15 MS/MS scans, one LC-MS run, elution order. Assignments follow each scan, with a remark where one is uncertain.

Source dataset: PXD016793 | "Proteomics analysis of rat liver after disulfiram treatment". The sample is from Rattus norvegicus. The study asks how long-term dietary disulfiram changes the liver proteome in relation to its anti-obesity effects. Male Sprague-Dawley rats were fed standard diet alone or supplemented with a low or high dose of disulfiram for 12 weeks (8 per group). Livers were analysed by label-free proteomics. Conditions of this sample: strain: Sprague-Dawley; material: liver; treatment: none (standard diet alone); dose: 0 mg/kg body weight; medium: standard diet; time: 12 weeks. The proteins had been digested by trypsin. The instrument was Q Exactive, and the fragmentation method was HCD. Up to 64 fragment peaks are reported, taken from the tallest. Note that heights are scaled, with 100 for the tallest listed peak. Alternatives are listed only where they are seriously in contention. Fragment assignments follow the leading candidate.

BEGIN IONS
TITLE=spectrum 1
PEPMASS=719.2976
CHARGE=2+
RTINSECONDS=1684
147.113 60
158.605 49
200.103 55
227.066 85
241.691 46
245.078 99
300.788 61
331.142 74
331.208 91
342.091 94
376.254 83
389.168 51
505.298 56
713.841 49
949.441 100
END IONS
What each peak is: y1 = 147.11 | y3 = 376.25 | y4 = 505.30 | y8 = 949.44 | b2 = 245.08 | b2-H2O = 227.07 | b3-H2O = 342.09
Possible identities:
1. EDDEDDDVETKK: 0.90
Mods: none
Monoisotopic mass: 1436.5791 Da
Intensity explained: 55%
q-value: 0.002

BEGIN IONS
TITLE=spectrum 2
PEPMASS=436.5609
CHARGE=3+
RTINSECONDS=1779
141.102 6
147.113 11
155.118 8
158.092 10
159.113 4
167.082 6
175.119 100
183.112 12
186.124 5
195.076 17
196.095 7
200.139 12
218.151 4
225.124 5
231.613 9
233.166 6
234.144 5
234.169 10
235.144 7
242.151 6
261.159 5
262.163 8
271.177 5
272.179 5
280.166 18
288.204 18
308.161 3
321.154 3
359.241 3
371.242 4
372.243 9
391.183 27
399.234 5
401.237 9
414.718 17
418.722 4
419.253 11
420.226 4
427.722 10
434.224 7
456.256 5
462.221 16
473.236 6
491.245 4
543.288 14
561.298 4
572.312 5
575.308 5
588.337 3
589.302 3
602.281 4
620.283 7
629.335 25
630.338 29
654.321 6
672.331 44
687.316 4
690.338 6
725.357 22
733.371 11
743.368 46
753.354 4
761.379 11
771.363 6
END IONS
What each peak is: y1 = 147.11 | y2 = 234.14 | y4 = 491.25 | y5 = 620.28 | y6 = 733.37 | b3 = 391.18 | b3²⁺ = 196.10 | b4 = 462.22 | b4²⁺ = 231.61 | b5 = 575.31 | y4-H2O = 473.24 | y5-H2O = 602.28 | a4 = 434.22
Possible identities:
1. RD[-18.0106]HALLEEQSK: 0.85
Mods: dehydration on D2
Monoisotopic mass: 1306.6630 Da
Intensity explained: 17%
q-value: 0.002

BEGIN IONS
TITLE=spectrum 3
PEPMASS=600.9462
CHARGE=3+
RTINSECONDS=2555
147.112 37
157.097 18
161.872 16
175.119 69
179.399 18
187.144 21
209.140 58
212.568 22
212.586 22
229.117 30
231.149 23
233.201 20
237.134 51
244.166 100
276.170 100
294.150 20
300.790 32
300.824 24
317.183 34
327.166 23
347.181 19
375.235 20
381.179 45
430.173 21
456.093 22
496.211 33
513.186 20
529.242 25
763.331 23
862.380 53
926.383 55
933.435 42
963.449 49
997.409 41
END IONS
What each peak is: y1 = 147.11 | y2 = 294.15 | y3 = 381.18 | y4 = 496.21 | y9 = 926.38 | y10 = 997.41 | y14²⁺ = 763.33 | b2 = 276.17 | b3 = 375.24 | y3-CH4SO = 317.18 | internal EYH = 430.17 | internal VEYH = 529.24
Possible identities:
1. FKVEYHAGGSTQN[+0.9840]SM[+15.9949]K: 0.95
Mods: deamidation on N13 and oxidation on M15
Monoisotopic mass: 1799.8148 Da
Intensity explained: 38%
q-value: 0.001
Protein's organism: Rattus norvegicus

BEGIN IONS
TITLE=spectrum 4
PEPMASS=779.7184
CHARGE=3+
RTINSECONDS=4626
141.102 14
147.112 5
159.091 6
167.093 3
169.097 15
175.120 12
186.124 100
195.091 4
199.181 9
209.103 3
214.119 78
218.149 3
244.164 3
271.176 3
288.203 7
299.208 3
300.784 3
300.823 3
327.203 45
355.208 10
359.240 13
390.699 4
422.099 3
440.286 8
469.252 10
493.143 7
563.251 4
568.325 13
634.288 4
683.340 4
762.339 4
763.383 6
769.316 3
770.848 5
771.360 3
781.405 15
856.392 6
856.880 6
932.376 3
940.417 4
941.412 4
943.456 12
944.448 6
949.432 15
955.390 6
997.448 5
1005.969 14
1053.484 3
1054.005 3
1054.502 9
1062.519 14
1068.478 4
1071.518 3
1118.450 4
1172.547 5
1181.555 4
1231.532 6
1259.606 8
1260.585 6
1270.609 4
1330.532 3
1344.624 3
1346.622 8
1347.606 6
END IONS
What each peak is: y1 = 147.11 | y2 = 218.15 | y3 = 355.21 | y4 = 469.25 | y5 = 568.33 | y6 = 683.34 | y7²⁺ = 390.70 | y8 = 943.46 | y9 = 1071.52 | y10 = 1172.55 | y11 = 1259.61 | y12 = 1346.62 | y13²⁺ = 770.85 | y15²⁺ = 856.39 | y16²⁺ = 949.43 | y17²⁺ = 1005.97 | y18²⁺ = 1062.52 | b2 = 214.12 | b3 = 327.20 | b4 = 440.29 | y7-NH3 = 763.38 | y9-NH3 = 1054.50 | y13-NH3²⁺ = 762.34 | y16-H2O²⁺ = 940.42 | y17-NH3²⁺ = 997.45 | y18-NH3²⁺ = 1054.01 | a2 = 186.12 | a3 = 299.21 | internal HA = 209.10 | internal PDVNH = 563.25 | immonium W = 159.09
Possible identities:
1. NVIIWGNH[+57.0215]SSTQYPDVNHAK: 0.75

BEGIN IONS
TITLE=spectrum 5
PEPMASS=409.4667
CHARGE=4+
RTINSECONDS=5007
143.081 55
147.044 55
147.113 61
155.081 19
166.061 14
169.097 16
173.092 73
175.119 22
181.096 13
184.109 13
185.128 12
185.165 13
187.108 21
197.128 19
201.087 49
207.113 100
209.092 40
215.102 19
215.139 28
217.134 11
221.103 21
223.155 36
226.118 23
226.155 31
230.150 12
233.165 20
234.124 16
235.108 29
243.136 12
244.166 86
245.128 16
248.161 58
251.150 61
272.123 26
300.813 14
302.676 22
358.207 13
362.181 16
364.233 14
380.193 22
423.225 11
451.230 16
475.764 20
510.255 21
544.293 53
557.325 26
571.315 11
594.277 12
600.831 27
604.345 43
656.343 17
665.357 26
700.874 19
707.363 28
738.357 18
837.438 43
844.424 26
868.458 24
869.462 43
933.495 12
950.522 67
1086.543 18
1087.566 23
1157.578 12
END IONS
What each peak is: y1 = 147.11 | y2 = 244.17 | y3 = 358.21 | y4 = 544.29 | y5 = 738.36 | y6 = 837.44 | y7 = 950.52 | y7²⁺ = 475.76 | y8 = 1087.57 | y9²⁺ = 600.83 | y10²⁺ = 665.36 | y11²⁺ = 700.87 | b2 = 235.11 | y2-H2O = 226.16 | y7-NH3 = 933.50 | y10-H2O²⁺ = 656.34 | a2 = 207.11 | internal AAE = 272.12 | internal ELH-H2O = 362.18 | internal LHL = 364.23 | internal ELH = 380.19 | internal AELH = 451.23 | internal VH[+57.0215]WN = 594.28
Possible identities:
1. YAAELHLVH[+57.0215]WNPK: 0.75

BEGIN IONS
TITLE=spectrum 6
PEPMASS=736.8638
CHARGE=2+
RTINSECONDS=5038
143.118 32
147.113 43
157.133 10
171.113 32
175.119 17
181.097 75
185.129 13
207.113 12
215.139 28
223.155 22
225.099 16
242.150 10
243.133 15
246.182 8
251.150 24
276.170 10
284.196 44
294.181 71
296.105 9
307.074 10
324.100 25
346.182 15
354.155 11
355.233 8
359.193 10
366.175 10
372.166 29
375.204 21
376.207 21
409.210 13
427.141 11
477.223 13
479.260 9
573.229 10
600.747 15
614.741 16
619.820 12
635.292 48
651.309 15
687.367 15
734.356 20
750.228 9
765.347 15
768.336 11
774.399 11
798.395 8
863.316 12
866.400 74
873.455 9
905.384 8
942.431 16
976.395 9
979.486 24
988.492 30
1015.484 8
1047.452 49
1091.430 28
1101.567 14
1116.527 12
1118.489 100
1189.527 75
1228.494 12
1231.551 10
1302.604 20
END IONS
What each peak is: y1 = 175.12 | y3 = 346.18 | y4 = 477.22 | y6 = 635.29 | y7 = 734.36 | y10 = 1047.45 | y11 = 1118.49 | y12 = 1189.53 | y13 = 1302.60 | b2 = 171.11 | b3 = 284.20 | b4 = 355.23 | a2 = 143.12
Possible identities:
1. GILAAD[-18.0106]ESVGTMGNR: 0.60
2. GILAADES[-18.0106]VGTMGNR: 0.15
3. GILAADE[-18.0106]SVGTMGNR: 0.15
Protein's organism: Rattus norvegicus

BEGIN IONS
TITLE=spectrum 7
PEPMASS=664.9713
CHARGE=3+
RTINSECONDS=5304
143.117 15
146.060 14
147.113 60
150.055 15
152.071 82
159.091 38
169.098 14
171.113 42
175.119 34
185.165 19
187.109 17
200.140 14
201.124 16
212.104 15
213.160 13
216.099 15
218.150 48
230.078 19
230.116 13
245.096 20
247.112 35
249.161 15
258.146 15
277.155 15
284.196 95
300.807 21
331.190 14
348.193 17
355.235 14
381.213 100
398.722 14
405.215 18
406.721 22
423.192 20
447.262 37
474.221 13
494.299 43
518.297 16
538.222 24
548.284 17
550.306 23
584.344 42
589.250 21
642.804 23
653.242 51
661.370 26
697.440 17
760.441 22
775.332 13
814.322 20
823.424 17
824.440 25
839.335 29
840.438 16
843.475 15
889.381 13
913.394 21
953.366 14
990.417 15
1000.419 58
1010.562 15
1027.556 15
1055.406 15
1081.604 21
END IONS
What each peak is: y1 = 147.11 | y3 = 423.19 | y4 = 538.22 | y5 = 653.24 | y6 = 839.34 | y7 = 953.37 | y2-H2O = 258.15 | y4-CH4SO = 474.22 | y5-CH4SO = 589.25 | y6-CH4SO = 775.33 | y8-CH4SO = 990.42 | immonium W = 159.09
Possible identities:
1. YP[+15.9949]IEHGIITNWDDM[+15.9949]EK: 0.25
2. YPIEH[+15.9949]GIITNWDDM[+15.9949]EK: 0.10

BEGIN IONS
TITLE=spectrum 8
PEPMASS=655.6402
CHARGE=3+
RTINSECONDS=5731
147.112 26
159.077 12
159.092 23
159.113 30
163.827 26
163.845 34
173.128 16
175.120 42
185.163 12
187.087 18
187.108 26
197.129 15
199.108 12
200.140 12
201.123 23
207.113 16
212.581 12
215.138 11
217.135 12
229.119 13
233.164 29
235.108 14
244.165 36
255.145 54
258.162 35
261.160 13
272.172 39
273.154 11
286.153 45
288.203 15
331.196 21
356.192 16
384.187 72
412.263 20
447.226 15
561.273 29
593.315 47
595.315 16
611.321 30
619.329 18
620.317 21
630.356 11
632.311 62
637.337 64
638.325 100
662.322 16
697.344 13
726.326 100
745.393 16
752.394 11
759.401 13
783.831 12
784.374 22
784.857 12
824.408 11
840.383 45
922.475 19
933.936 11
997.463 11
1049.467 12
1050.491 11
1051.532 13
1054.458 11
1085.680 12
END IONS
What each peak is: y1 = 175.12 | y4 = 447.23 | y5 = 561.27 | y6 = 632.31 | y7 = 745.39 | y13²⁺ = 726.33 | y14²⁺ = 783.83 | y15²⁺ = 840.38 | b2 = 286.15 | b5 = 611.32 | b5-H2O = 593.32 | a2 = 258.16 | immonium W = 159.09
Possible identities:
1. VWLDPNETNEIANANSR + a sodium ion in place of a proton (+21.982 Da) (site open): 0.90
Protein's organism: Rattus norvegicus

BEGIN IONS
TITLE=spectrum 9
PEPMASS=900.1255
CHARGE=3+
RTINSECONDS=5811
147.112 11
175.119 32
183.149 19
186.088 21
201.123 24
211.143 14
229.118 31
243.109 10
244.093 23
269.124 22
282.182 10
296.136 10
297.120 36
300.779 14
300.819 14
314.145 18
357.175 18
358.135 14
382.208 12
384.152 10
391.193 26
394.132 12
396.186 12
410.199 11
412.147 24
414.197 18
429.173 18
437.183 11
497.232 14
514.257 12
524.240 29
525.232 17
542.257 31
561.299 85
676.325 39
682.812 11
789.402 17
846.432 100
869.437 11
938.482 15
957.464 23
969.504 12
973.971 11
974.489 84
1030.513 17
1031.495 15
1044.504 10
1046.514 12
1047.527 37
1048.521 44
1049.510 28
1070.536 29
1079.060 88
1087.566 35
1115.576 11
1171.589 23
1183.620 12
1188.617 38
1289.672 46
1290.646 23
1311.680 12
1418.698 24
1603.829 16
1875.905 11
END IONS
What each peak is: y1 = 175.12 | y3 = 391.19 | y5 = 561.30 | y6 = 676.33 | y7 = 789.40 | y8 = 846.43 | y9 = 974.49 | y10 = 1087.57 | y11 = 1188.62 | y12 = 1289.67 | y13 = 1418.70 | y14 = 1603.83 | y17²⁺ = 938.48 | y20²⁺ = 1079.06 | y23²⁺ = 1171.59 | b2 = 229.12 | b3 = 357.18 | b4 = 414.20 | b6 = 542.26 | y9-NH3 = 957.46 | y10-NH3 = 1070.54 | b4-H2O = 396.19 | b6-H2O = 524.24 | b6-NH3 = 525.23 | a2 = 201.12 | internal PL-CO = 183.15 | internal QG = 186.09 | internal PL = 211.14 | internal QGG = 243.11 | internal DQ = 244.09 | internal APL = 282.18 | internal QGGA = 314.15 | internal DQGG = 358.14
Possible identities:
1. LDQGGAPLAGTNK[+57.0215]ETTIQGLDGLSER: 0.85
Mods: carbamidomethylation on K13
Monoisotopic mass: 2697.3570 Da
Intensity explained: 67%
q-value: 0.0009
Protein's organism: Rattus norvegicus

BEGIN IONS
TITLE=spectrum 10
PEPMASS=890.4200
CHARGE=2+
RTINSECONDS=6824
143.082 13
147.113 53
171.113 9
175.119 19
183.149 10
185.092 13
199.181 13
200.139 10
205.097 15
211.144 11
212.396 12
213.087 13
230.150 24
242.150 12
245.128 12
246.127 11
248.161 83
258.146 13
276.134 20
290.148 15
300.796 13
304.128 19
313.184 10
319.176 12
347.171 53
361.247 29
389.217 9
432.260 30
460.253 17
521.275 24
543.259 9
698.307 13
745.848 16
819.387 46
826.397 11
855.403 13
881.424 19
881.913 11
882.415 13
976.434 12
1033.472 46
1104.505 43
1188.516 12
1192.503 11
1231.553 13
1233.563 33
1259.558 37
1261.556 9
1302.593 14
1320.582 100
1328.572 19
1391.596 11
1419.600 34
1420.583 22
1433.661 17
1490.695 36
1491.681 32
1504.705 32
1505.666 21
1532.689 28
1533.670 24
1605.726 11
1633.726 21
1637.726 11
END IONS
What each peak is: none made
Possible identities: no peptide assigned

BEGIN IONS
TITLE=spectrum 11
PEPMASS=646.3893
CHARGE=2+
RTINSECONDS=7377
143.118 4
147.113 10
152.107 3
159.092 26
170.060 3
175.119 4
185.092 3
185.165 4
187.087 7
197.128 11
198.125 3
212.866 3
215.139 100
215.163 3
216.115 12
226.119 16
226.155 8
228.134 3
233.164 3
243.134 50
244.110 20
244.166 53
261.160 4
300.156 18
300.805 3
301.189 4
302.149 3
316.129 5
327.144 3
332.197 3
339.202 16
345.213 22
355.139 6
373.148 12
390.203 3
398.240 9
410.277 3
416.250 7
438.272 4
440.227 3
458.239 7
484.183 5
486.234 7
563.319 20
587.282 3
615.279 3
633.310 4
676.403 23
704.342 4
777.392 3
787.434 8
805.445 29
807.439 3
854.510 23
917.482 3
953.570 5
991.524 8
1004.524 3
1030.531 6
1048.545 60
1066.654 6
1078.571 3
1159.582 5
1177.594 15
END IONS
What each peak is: y1 = 175.12 | y8 = 854.51 | y9 = 953.57 | y10 = 1066.65 | b2 = 226.12 | b3 = 339.20 | b4 = 438.27 | a2 = 198.13 | a4 = 410.28
Possible identities:
1. PQLVPVLIDAAR: 0.30

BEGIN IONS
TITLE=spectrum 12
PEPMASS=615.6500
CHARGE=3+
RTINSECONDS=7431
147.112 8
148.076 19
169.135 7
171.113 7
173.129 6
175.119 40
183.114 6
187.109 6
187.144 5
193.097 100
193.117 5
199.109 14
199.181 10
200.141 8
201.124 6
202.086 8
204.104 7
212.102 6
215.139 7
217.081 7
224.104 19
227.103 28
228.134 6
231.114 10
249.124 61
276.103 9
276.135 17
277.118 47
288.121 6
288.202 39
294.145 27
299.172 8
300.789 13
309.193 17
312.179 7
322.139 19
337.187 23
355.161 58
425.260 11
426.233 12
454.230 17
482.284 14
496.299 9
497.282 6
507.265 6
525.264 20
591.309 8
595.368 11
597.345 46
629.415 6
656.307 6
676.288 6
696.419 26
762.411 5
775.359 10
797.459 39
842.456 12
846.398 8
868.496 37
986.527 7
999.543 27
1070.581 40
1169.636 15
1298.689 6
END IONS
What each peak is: y1 = 175.12 | y2 = 312.18 | y3 = 425.26 | y4 = 496.30 | y5 = 597.35 | y5²⁺ = 299.17 | y6 = 696.42 | y7 = 797.46 | y8 = 868.50 | y9 = 999.54 | y10 = 1070.58 | y11 = 1169.64 | y14²⁺ = 762.41 | b2 = 322.14 | b5 = 676.29 | b6 = 775.36 | b7 = 846.40 | y8-NH3²⁺ = 426.23 | a1 = 193.10 | a2 = 294.15 | internal VA = 171.11 | internal TV-CO = 173.13 | internal TV-H2O = 183.11 | internal TP = 199.11 | internal QV-CO = 200.14 | internal TV = 201.12 | internal PE = 227.10 | internal QV = 228.13 | internal PEQ = 355.16 | internal PEQV = 454.23 | internal PEQVA = 525.26 | internal PEQVAM = 656.31
Possible identities:
1. [+57.0215]-YTPEQVAMATVTALHR: 0.70

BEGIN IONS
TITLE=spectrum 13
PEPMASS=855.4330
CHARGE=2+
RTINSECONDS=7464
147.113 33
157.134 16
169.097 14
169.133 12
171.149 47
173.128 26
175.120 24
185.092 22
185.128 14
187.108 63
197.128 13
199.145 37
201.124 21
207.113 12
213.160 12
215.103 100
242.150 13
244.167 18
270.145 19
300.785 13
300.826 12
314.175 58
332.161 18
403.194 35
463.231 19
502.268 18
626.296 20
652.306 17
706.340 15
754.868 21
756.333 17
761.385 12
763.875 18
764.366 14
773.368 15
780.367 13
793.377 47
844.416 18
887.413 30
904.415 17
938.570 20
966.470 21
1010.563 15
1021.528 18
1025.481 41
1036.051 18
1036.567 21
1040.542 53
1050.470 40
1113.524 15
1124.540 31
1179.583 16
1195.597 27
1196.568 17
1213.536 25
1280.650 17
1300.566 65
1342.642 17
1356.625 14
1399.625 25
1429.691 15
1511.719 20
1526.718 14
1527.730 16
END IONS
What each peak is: y1 = 147.11 | y6 = 761.39 | y8 = 1021.53 | y10 = 1179.58 | y11 = 1280.65 | y13 = 1511.72 | b2 = 199.15 | y3-NH3 = 314.18 | y8-H2O²⁺ = 502.27 | a2 = 171.15
Possible identities:
1. VVAC[+57.0215]TSAFLLW[+15.9949]DPSK: 0.35

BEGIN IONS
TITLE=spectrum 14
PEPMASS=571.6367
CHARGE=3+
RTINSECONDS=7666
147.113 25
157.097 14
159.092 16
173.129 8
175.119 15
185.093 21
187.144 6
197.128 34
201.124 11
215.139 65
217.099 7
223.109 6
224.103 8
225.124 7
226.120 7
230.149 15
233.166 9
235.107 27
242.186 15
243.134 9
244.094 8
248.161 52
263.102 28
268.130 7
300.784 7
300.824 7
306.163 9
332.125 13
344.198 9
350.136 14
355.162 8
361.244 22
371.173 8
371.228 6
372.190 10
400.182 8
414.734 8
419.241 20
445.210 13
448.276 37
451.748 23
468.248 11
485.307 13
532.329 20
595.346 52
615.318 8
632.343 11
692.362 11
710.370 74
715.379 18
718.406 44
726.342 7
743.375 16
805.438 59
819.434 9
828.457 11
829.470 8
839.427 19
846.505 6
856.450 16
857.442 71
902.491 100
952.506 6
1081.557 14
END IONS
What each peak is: y1 = 147.11 | y2 = 248.16 | y3 = 361.24 | y4 = 448.28 | y5 = 595.35 | y6 = 710.37 | y7 = 857.44 | b2 = 242.19 | b3 = 371.23 | b4 = 468.25 | b5 = 615.32 | b6 = 743.38 | b6²⁺ = 372.19 | b7 = 856.45 | y2-H2O = 230.15 | y6-H2O = 692.36 | y8-H2O = 952.51 | y9-NH3 = 1081.56 | b6-NH3 = 726.34 | b7-NH3 = 839.43 | a6 = 715.38 | a7 = 828.46 | internal DFS-H2O = 332.13 | internal DFS = 350.14 | internal KEN[-17.0265] = 355.16
Possible identities:
1. IKEN[-17.0265]FQIFDFSLTK: 0.50
2. IKENFQ[-17.0265]IFDFSLTK: 0.25

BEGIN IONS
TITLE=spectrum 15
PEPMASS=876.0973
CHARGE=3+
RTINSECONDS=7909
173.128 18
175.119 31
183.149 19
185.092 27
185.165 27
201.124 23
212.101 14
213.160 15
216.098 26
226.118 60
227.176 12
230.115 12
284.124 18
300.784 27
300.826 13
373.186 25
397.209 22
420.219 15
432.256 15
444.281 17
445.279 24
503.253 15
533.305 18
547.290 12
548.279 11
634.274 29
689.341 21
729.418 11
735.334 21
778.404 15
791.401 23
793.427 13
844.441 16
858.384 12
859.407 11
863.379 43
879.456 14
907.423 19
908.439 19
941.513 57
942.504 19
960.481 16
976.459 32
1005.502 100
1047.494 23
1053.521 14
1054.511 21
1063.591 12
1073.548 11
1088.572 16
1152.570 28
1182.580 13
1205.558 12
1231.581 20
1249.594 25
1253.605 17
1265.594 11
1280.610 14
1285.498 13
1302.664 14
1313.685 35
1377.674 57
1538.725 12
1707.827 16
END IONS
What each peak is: y1 = 175.12 | y4 = 420.22 | y5 = 533.31 | y7 = 793.43 | y7²⁺ = 397.21 | y8 = 908.44 | y9 = 1005.50 | y9²⁺ = 503.25 | y10 = 1152.57 | y11 = 1280.61 | y12 = 1377.67 | y12²⁺ = 689.34 | b6 = 634.27 | b7 = 735.33 | b8 = 863.38 | b9 = 976.46 | b10 = 1047.49 | b12 = 1249.59 | y10-CH4SO = 1088.57 | y12-CH4SO = 1313.69 | b12-H2O = 1231.58 | internal PQF = 373.19
Possible identities:
1. GHN[-17.0265]GWVTQIATTPQFPDM[+15.9949]ILSASR: 0.65